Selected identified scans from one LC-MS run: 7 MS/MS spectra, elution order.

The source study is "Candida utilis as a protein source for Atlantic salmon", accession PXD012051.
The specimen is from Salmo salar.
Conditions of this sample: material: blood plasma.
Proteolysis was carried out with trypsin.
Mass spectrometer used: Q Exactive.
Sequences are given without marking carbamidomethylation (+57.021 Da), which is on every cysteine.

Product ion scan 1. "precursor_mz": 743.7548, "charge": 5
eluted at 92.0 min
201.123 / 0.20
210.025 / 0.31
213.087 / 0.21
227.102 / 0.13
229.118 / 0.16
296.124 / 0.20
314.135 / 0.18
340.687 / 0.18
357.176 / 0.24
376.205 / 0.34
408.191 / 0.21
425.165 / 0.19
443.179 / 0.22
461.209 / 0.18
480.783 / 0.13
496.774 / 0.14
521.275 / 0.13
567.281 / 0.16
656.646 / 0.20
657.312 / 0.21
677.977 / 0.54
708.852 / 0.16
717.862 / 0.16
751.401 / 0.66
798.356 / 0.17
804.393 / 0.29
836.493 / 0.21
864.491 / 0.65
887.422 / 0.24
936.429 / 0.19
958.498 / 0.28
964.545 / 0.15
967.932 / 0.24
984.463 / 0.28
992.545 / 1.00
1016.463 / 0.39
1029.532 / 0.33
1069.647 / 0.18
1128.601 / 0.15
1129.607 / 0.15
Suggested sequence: RHCILAIQPDTEFTPPELDASSFHM[+15.9949]GPELCTK selected as M+1 - 0.85
Modified residues: oxidation on M25; Theoretical neutral mass: 3712.7324 Da; Cleavages seen: 11 of 31; Measured neutral mass: 3713.738 Da (M+1 peak)
Fragment assignments:
201.123,int LD-CO
213.087,int PD
227.102,int PE
229.118,int LD
296.124,int PDT-H2O
314.135,int PDT
340.687,b5++
376.205,b6++
408.191,y3+
443.179,int PDTE
496.774,b8++
521.275,y4+
567.281,b4+
677.977,y18+++
708.852,b12-H2O++
717.862,b12++
751.401,b6+
804.393,y7+
836.493,a7+
864.491,b7+
964.545,a8+
967.932,y17++
984.463,y18-CH4SO++
992.545,b8+
1016.463,y18++

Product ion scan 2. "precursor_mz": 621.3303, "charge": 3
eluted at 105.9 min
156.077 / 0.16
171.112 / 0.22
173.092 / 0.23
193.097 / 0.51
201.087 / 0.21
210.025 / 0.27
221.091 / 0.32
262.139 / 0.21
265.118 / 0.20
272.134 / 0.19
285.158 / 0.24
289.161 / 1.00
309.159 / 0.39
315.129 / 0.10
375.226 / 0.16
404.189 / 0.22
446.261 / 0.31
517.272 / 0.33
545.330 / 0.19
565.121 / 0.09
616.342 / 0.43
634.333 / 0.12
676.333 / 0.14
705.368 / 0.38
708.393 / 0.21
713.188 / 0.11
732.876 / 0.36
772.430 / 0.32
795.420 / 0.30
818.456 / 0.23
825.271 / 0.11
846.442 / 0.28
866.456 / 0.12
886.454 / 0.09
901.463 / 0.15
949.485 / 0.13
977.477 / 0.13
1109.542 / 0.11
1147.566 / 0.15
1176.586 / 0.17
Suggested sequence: GINILNSNLEGVVIDNR plus a sodium ion in place of a proton (+21.982 Da), site not determined - 0.90
Protein: Complement component C8 beta chain (c8b, A0A1S3R506); Measured neutral mass: 1860.969 Da
Fragment assignments:
171.112,b2+
265.118,int LE[+21.9819]
272.134,y2-NH3+
285.158,b3+
289.161,y2+
404.189,y3+
517.272,y4+
616.342,y5+
676.333,y12++
732.876,y13++
772.430,y7+
846.442,y15++
1147.566,b11+

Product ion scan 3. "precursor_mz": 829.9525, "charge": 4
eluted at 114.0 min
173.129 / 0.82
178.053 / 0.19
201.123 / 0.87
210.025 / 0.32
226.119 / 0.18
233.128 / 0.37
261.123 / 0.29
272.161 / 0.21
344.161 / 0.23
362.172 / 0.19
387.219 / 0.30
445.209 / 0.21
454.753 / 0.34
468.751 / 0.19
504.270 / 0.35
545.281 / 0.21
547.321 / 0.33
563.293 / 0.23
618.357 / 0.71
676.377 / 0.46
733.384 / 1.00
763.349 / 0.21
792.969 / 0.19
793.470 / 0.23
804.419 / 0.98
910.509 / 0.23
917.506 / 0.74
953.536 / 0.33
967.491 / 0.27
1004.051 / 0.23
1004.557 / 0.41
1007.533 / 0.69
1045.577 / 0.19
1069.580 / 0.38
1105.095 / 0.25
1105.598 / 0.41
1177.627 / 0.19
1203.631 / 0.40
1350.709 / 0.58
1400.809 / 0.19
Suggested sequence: LPHLTNPYAVAMTSYALANAEKLNKETLLK selected as M+2 - 0.90
Modified residues: none; Theoretical neutral mass: 3313.7744 Da; Cleavages seen: 10 of 29; Measured neutral mass: 3315.781 Da (M+2 peak)
Fragment assignments:
387.219,b7++
468.751,b8++
504.270,b9++
563.293,int PHLTN
676.377,b6+
792.969,y14++
793.470,y14++ isotope
953.536,y17++
1004.051,y18++
1004.557,y18++ isotope
1007.533,b9+
1069.580,y19++
1105.095,y20++
1105.598,p+++
1177.627,b11+
1400.809,y12+

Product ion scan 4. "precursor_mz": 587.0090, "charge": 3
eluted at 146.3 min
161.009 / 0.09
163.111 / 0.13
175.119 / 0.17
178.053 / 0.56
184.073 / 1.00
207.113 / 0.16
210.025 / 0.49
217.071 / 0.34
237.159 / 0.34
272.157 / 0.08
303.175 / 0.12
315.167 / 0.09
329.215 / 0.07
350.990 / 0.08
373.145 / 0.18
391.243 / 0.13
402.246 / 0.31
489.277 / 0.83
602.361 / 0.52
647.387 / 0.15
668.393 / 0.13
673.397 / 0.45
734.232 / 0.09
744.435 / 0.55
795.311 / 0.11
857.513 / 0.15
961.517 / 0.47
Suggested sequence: FSPLSVSLALAALSVGAR - 0.90
Modified residues: none; Theoretical neutral mass: 1758.0040 Da; Mass error: +0.7 ppm; Cleavages seen: 8 of 17; Protein: Thyroxine-binding globulin (LOC106580072, A0A1S3NL72); Measured neutral mass: 1758.005 Da
Fragment assignments:
175.119,y1+
207.113,a2+
272.157,int SLA
303.175,y3+
315.167,int SVGA
402.246,y4+
489.277,y5+
602.361,y6+
673.397,y7+
744.435,y8+
857.513,y9+

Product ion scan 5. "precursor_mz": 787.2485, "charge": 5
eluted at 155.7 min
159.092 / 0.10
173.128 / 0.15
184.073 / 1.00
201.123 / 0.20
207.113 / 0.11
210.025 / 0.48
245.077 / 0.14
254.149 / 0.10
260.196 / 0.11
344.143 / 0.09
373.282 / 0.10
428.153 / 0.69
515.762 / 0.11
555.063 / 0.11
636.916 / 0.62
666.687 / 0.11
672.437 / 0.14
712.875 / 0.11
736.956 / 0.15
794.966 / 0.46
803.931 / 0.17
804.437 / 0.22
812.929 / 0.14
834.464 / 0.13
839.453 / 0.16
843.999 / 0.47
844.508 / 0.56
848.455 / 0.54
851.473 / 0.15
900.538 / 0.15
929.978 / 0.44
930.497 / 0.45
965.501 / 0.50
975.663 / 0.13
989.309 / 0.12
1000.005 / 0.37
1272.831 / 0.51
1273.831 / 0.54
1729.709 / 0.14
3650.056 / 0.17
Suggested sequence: SAYSSLKRPYSLAISAYALSLVDEAPSLFLKTLLLK selected as M+3 - 0.90
Modified residues: none; Theoretical neutral mass: 3928.1965 Da; Cleavages seen: 13 of 35; Protein: Venom factor isoform X1 (LOC106592053, A0ABM3DZ83); Measured neutral mass: 3931.206 Da (M+3 peak)
Fragment assignments:
173.128,int SL-CO
201.123,int SL
245.077,int DE
260.196,y2+
344.143,int VDE
373.282,y3+
636.916,y11++
672.437,y12++
712.875,b13++
736.956,y13++
803.931,b15-H2O++
804.437,b15-NH3++
812.929,b15++
839.453,b16-H2O++
843.999,y15++
844.508,y15++ isotope
848.455,b16++
900.538,y16++
929.978,b17++
965.501,b18++
975.663,y8+
1272.831,y11+
1273.831,y11+ isotope

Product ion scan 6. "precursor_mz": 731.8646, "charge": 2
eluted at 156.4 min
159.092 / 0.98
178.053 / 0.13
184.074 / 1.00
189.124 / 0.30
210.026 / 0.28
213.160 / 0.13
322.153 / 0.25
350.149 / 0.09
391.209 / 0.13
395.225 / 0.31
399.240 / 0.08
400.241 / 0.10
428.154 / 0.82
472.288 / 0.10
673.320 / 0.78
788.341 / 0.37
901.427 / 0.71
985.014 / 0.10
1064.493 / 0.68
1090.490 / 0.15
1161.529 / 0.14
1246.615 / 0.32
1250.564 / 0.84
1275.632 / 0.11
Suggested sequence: LVWYIDYDALLG and a sodium ion in place of a proton (+21.982 Da), position not fixed by the fragments - 0.90
Measured neutral mass: 1461.715 Da
Fragment assignments:
159.092,immonium W
189.124,y2+
213.160,b2+
322.153,int WY-CO
350.149,int WY
399.240,b3+
673.320,y6+
788.341,y7+
901.427,y8+
1064.493,y9+
1090.490,b8+
1161.529,b9+
1250.564,y10+

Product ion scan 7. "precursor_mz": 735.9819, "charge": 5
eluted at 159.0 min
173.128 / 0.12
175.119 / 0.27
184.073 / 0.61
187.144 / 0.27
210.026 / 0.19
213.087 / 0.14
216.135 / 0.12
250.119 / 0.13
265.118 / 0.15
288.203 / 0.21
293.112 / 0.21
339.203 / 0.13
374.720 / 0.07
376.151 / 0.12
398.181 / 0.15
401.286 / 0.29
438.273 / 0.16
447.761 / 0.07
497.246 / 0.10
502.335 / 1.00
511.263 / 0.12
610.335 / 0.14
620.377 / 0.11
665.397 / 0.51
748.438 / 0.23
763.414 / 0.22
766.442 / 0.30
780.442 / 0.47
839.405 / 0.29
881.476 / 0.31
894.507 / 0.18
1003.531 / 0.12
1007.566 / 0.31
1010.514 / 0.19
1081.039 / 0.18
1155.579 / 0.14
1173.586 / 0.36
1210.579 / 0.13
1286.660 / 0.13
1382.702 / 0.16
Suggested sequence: LPWNVGLLNYETIAEETVSKEIYEDTYTLLR selected as M+3 - 0.90
Modified residues: none; Theoretical neutral mass: 3671.8611 Da; Cleavages seen: 14 of 30; Protein: Complement component C9 (c9, A0A1S3LT49); Measured neutral mass: 3674.873 Da (M+3 peak)
Fragment assignments:
175.119,y1+
216.135,int SK
265.118,int TY
288.203,y2+
293.112,int YE
374.720,y6-H2O++
398.181,int PWN
401.286,y3+
497.246,y8-NH3++
502.335,y4+
511.263,b4+
610.335,b5+
665.397,y5+
748.438,y6-H2O+
763.414,b7-NH3+
766.442,y6+
780.442,b7+
881.476,y7+
1007.566,b9+
1010.514,y8+
1173.586,y9+
1286.660,y10+
1382.702,b12-H2O+